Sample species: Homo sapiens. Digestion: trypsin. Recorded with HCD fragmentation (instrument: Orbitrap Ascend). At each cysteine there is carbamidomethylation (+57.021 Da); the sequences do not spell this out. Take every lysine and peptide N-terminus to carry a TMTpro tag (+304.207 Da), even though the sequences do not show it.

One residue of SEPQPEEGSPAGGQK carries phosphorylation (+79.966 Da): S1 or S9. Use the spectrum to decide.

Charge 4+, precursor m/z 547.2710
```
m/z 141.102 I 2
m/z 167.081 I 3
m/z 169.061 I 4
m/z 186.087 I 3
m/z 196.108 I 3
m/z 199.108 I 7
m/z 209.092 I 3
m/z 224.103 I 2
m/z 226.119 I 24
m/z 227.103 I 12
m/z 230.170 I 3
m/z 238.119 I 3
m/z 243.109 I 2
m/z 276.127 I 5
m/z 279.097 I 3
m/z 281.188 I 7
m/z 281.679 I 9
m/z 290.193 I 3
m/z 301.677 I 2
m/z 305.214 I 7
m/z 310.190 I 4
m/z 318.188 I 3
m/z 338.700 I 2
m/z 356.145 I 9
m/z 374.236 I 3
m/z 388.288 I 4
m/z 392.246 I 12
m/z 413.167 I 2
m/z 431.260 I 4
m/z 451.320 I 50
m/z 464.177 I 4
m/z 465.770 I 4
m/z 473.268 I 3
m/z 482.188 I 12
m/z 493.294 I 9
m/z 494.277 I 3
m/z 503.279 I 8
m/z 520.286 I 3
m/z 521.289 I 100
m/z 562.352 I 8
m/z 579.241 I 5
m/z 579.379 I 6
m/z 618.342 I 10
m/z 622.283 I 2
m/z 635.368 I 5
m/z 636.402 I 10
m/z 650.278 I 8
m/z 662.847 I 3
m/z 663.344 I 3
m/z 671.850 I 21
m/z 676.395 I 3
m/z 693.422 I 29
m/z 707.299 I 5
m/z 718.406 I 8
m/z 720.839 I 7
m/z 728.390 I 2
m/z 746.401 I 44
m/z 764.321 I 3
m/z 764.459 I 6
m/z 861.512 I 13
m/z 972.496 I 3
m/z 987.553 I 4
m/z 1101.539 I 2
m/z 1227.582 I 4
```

The site is S9: SEPQPEEGS[Phospho]PAGGQK. b1 at 392.246, b2 at 521.289 and b4 at 746.401 will fit S9 but will not fit S1.

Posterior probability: 99%
Labelled peaks:
186.087  int GQ
199.108  int EP-CO
209.092  int EP-H2O
226.119  int PQ
227.103  int EP
243.109  int GGQ
281.679  y2-NH3 2+
290.193  y2 2+
305.214  whole tag
310.190  y3-NH3 2+
338.700  y4-NH3 2+
356.145  int PEE
392.246  b1
413.167  int PEEG
431.260  y6 2+
451.320  y1
465.770  y7-H3PO4 2+
493.294  a2
494.277  y8-H3PO4 2+
503.279  b2-H2O
521.289  b2
562.352  y2-NH3
579.379  y2
618.342  b3
636.402  y3
671.850  y11-H3PO4 2+
676.395  y4-NH3
693.422  y4
718.406  a4
720.839  y11 2+
728.390  b4-H2O
746.401  b4
764.459  y5
861.512  y6
972.496  b6
987.553  y8-H3PO4
1101.539  b7
1227.582  b9-H3PO4